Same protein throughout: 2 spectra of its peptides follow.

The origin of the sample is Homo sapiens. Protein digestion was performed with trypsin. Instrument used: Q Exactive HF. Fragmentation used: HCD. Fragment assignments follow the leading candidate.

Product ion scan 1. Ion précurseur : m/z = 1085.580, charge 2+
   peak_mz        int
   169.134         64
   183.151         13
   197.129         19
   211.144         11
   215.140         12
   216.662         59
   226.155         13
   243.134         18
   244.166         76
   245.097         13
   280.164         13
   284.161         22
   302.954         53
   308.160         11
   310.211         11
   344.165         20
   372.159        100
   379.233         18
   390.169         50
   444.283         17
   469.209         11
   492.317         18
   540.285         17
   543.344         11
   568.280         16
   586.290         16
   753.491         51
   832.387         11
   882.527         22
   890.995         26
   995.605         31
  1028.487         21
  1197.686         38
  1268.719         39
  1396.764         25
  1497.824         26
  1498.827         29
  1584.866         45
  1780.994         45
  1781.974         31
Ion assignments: 244.166: y(2) +PK, 444.283: y(4) +SI, 543.344: y(5) +V, 753.491: y(7) +PI, 882.527: y(8) +E, 995.605: y(9) +I, 1197.686: y(11) +CV, 1268.719: y(12) +A, 1396.764: y(13) +Q, 1497.824: y(14) +T, 1584.866: y(15) +S, 1780.994: y(17) +PV, 890.995: y(17)++, 243.134: b(2) +EI, 390.169: b(3) +M(ox), 586.290: b(5) +PV, 226.155: y(2)-H2O, 372.159: b(3)-H2O, 469.209: b(4)-H2O, 568.280: b(5)-H2O, 215.140: a(2), 169.134: internal PV-CO, 183.151: internal PI-CO, 197.129: internal PV, 211.144: internal PI, 245.097: internal M(ox)P, 284.161: internal PVS, 310.211: internal PIV, 344.165: internal M(ox)PV, 1498.827: y(14) isotope
Call: EIM(ox)PVSTQACVIEPIVSIPK, probability 0.99

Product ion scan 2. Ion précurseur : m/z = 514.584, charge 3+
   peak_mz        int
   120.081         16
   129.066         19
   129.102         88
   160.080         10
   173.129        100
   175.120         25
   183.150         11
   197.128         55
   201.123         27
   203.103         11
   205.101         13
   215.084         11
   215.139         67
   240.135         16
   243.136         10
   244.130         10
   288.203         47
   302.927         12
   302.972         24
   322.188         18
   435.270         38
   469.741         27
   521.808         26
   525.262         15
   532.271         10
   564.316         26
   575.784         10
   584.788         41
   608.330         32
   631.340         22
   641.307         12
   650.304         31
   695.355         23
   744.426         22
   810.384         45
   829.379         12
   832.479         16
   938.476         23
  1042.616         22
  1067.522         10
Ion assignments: 175.120: y(1) +R, 322.188: y(2) +F, 435.270: y(3) +L, 564.316: y(4) +E, 695.355: y(5) +M, 810.384: y(6) +D, 938.476: y(7) +K, 469.741: y(7)++, 1067.522: y(8) +E, 584.788: y(9)++ +T, 650.304: y(10)++ +M, 243.136: b(2) +EI, 525.262: y(8)-H2O++, 575.784: y(9)-H2O++, 641.307: y(10)-H2O++, 829.379: b(7)-H2O, 215.139: a(2), 244.130: internal KD, 120.081: immonium F
Call: EIMTEKDMELFR, probability 0.99

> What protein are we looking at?
Histone acetyltransferase KAT6A (KAT6A, Q92794).